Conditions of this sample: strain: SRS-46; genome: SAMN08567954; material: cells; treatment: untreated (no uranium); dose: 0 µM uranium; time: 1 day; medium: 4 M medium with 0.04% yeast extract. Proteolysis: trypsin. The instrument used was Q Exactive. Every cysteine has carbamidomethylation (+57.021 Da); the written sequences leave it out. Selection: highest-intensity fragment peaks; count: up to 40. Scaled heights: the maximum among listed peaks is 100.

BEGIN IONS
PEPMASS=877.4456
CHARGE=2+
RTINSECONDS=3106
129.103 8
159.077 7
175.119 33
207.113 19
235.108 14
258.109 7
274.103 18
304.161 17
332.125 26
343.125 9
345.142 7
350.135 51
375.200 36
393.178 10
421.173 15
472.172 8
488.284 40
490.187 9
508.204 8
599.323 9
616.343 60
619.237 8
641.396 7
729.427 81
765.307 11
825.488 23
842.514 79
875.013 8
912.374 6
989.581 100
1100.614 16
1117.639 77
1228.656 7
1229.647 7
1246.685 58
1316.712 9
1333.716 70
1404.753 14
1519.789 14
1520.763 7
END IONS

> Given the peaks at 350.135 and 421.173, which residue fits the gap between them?
Peak-to-peak difference 71.038; matches alanine (A), residue mass 71.037.

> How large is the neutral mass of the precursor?
Result 1752.877 Da; calc: (m/z − 1.00728) × 2.

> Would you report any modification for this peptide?
No reportable modification.

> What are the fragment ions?
y1 = 175.119 | y2 = 304.161 | y3 = 375.200 | y4 = 488.284 | y5 = 616.343 | y6 = 729.427 | y7 = 842.514 | y8 = 989.581 | y9 = 1117.639 | y10 = 1246.685 | y11 = 1333.716 | y12 = 1404.753 | y13 = 1519.789 | b2 = 235.108 | b3 = 350.135 | b4 = 421.173 | b5 = 508.204 | b7 = 765.307 | b8 = 912.374 | y5-NH3 = 599.323 | y7-NH3 = 825.488 | y9-NH3 = 1100.614 | y10-NH3 = 1229.647 | b3-H2O = 332.125 | b6-H2O = 619.237 | a2 = 207.113 | a4 = 393.178 | internal AS = 159.077 | internal EQ = 258.109 | internal SDA = 274.103 | internal SEQ = 345.142

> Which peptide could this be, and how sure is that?
FSDASEQFLLQLAER
Confidence: secure

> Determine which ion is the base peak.
The annotation at m/z 989.581 is y8, which stands for the last 8 residues (FLLQLAER), charge 1+.